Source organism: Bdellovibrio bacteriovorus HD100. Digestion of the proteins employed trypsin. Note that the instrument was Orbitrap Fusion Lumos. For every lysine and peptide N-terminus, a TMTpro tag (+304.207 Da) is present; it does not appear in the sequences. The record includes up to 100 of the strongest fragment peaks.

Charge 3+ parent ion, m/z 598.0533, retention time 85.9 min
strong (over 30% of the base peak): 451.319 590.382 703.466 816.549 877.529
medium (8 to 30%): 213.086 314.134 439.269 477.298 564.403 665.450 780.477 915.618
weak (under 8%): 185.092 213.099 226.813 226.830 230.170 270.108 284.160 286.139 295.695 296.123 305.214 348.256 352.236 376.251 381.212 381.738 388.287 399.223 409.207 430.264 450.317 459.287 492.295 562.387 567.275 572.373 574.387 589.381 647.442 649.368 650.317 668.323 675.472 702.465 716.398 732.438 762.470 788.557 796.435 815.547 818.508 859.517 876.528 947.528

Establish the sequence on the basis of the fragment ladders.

Precursor at m/z 598.0533 and 3+, hence neutral mass 1791.138 Da.

y ladder as read from the C-terminus, with water plus a proton (19.018) as the base:
y1 451.319: +432.301 = K(+304.21)
y2 564.403: +113.084 = L/I
y3 665.450: +101.047 = T
y4 780.477: +115.027 = D
y5 877.529: +97.052 = P
Gap between the last y ion and the whole peptide (MH+): 914.62 = an unresolved gap

b fragments, read from the N-terminus, starting with one proton (1.007):
b1 376.251: +375.244 = A with the terminal +304.21
b2 477.298: +101.047 = T
b3 590.382: +113.084 = L/I
b4 703.466: +113.084 = L/I
b5 816.549: +113.083 = L/I
b6 915.618: +99.069 = V

The match is the peptide ATILLVPDTLK. Its calculated mass is 1791.137 Da. Telling L from I takes more than these masses.

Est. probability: 99%
Marked peaks:
mz,ion
451.319,y1+
564.403,y2+
665.450,y3+
780.477,y4+
877.529,y5+
439.269,y5++
376.251,b1+
477.298,b2+
590.382,b3+
703.466,b4+
816.549,b5+
915.618,b6+
647.442,y3-H2O+
762.470,y4-H2O+
381.738,y4-H2O++
859.517,y5-H2O+
430.264,y5-H2O++
459.287,b2-H2O+
572.373,b3-H2O+
348.256,a1+
562.387,a3+
675.472,a4+
788.557,a5+
185.092,PD-CO internal
213.086,PD internal
296.123,PDT-H2O internal
314.134,PDT internal
305.214,intact tag